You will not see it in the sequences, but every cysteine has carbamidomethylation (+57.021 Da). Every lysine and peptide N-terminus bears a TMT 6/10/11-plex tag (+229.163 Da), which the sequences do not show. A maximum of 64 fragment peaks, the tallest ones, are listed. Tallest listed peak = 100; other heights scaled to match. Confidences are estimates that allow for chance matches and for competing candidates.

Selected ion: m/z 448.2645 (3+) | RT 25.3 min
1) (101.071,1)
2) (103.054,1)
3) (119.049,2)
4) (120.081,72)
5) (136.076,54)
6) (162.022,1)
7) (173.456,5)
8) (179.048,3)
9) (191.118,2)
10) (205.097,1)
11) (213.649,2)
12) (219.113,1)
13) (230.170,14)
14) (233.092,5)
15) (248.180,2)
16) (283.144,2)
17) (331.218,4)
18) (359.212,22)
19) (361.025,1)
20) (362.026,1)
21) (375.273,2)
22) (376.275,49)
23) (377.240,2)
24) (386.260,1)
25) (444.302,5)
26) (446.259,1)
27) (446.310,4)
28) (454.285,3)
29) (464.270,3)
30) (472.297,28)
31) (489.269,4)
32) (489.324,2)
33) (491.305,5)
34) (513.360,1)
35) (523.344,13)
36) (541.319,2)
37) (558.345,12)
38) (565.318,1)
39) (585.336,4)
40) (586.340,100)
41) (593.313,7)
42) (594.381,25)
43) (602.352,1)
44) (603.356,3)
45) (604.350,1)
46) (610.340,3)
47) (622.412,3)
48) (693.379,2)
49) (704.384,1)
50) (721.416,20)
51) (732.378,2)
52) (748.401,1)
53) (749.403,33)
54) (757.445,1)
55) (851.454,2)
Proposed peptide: ELNYFAK
Probability: 95%
Modifications: only the fixed ones
Elemental formula: C58[13C]8H101N11[15N]2O16
Monoisotopic mass: 1341.7698 Da
Matched intensity: 79%
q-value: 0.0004
Source protein: Phosphoglycerate kinase 1 (PGK1, P00558)
Protein's organism: Homo sapiens
Observed mass: 1341.772 Da
Residues the ladder does not order: F5-A6
Explained peaks: 120.081 = imm. F | 136.076 = imm. Y | 191.118 = FA-CO internal | 219.113 = FA internal | 230.170 = tag ion | 331.218 = a1 | 359.212 = b1 | 376.275 = y1 | 444.302 = a2 | 454.285 = b2-H2O | 472.297 = b2 | 558.345 = a3 | 586.340 = b3 | 594.381 = y3 | 732.378 = b4-NH3 | 749.403 = b4 | 757.445 = y4

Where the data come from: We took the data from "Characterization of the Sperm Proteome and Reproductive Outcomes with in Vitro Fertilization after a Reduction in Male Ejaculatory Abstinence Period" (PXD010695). The sample derives from Homo sapiens. Recorded for this sample: material: sperm from semen; clinical group: normal. Protease used: trypsin. Setup: Orbitrap Fusion, HCD.